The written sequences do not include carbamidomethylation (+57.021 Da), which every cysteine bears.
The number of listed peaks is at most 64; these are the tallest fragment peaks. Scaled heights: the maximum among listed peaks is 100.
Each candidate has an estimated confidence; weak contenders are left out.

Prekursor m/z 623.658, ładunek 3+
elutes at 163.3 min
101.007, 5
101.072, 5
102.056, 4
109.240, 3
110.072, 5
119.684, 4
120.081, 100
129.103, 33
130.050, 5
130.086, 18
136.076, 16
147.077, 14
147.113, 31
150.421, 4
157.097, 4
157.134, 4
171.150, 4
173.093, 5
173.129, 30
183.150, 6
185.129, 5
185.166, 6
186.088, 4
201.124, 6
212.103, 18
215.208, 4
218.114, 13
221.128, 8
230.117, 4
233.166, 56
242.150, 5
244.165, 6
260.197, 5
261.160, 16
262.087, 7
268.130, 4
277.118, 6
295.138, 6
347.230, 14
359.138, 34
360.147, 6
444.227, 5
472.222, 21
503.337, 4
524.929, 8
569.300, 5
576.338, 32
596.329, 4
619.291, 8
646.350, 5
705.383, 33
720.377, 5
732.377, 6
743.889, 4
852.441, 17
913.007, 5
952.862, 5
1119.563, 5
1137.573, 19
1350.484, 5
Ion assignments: 147.113 = y1 +K, 260.197 = y2 +L, 347.230 = y3 +S, 576.338 = y5 +TQ, 705.383 = y6 +E, 852.441 = y7 +F, 1137.573 = y10 +PST, 569.300 = y10^2, 261.160 = b2 +LF, 619.291 = b5 +PNM(+15.99), 732.377 = b6 +L, 129.103 = y1-H2O, 130.086 = y1-NH3, 1119.563 = y10-H2O, 233.166 = a2, 173.129 = int(SL-CO), 201.124 = int(SL), 212.103 = int(PN), 262.087 = int(NM(+15.99)), 277.118 = int(FE), 359.138 = int(PNM(+15.99)), 472.222 = int(PNM(+15.99)L), 101.072 = imm. Q, 102.056 = imm. E, 120.081 = imm. F
Candidate peptides: {"LFPNM(+15.99)LPSTFETQSLK": "firm"}
PTMs: oxidation on M5
Chemical formula: C85H133N19O26S
Calculated monoisotopic mass: 1867.9390 Da
Intensity explained: 73%
Bond coverage: 9 of 15
Protein match: Mitochondrial proton/calcium exchanger protein (LETM1, O95202)
Species: Homo sapiens
Neutral mass: 1867.952 Da
Residues whose order the peaks leave open: L1-F2, P3-M5, P7-T9, T12-Q13

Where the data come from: Source organism: Homo sapiens. The sample: method: Q Exactive, LC-MS/MS. The protease used was trypsin. Spectra were acquired by HCD fragmentation.